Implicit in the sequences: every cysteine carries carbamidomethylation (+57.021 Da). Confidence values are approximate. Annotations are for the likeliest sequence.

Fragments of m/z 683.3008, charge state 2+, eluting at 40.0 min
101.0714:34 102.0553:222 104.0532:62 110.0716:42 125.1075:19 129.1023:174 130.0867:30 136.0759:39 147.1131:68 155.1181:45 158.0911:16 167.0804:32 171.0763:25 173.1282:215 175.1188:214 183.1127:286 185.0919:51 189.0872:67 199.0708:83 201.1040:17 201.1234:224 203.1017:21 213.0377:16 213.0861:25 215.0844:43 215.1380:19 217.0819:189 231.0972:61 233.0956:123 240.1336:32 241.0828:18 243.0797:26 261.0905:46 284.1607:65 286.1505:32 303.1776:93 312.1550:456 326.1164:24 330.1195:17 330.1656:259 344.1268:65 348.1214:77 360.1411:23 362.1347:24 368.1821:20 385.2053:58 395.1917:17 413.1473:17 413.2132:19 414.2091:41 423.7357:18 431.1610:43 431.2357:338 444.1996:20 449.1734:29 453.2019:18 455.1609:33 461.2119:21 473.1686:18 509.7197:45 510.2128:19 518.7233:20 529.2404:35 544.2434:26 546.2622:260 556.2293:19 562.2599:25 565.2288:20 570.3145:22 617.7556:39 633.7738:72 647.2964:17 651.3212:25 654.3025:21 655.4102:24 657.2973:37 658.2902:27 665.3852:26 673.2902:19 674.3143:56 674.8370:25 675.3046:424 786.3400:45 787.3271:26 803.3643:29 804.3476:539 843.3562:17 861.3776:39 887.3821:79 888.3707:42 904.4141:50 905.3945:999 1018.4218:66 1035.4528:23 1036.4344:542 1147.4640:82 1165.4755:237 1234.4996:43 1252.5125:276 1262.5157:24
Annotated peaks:
mz,ion
175.1188,y1 +R
303.1776,y2 +Q
431.2357,y3 +Q
546.2622,y4 +D
675.3046,y5 +Q[Deamidated]
804.3476,y6 +E
905.3945,y7 +T
453.2019,y7²⁺
1036.4344,y8 +M
518.7233,y8²⁺
1165.4755,y9 +E
1252.5125,y10 +S
201.1234,b2 +LS
330.1656,b3 +E
158.0911,y1-NH3
286.1505,y2-NH3
414.2091,y3-NH3
529.2404,y4-NH3
657.2973,y5-H2O
786.3400,y6-H2O
787.3271,y6-NH3
887.3821,y7-H2O
888.3707,y7-NH3
444.1996,y7-H2O²⁺
1018.4218,y8-H2O
509.7197,y8-H2O²⁺
510.2128,y8-NH3²⁺
1147.4640,y9-H2O
1234.4996,y10-H2O
617.7556,y10-H2O²⁺
183.1127,b2-H2O
312.1550,b3-H2O
544.2434,b5-H2O
673.2902,b6-H2O
173.1282,a2
189.0872,internal-SE-CO
199.0708,internal-SE-H2O
203.1017,internal-TE-CO
213.0861,internal-TE-H2O
215.0844,internal-MT-H2O
217.0819,internal-SE
231.0972,internal-TE
233.0956,internal-MT
243.0797,internal-EM-H2O
261.0905,internal-EM
344.1268,internal-EMT-H2O
348.1214,internal-SEM
360.1411,internal-TEQ[Deamidated]
362.1347,internal-EMT
101.0714,Imm-Q
102.0553,Imm-E
104.0532,Imm-M
Top hit: LSEMTEQ[Deamidated]DQQR
How sure: near certain
Mass error: -0.6 ppm
Explained intensity: 82%
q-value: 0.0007
Protein's organism: Mus musculus

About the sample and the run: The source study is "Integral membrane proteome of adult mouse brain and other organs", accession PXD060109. Organism of origin: Mus musculus. Experimental condition: genotype: wild type; material: skeletal muscle; extract: integral membrane fraction (carbonate-extracted); time: adult. Cleaved with trypsin.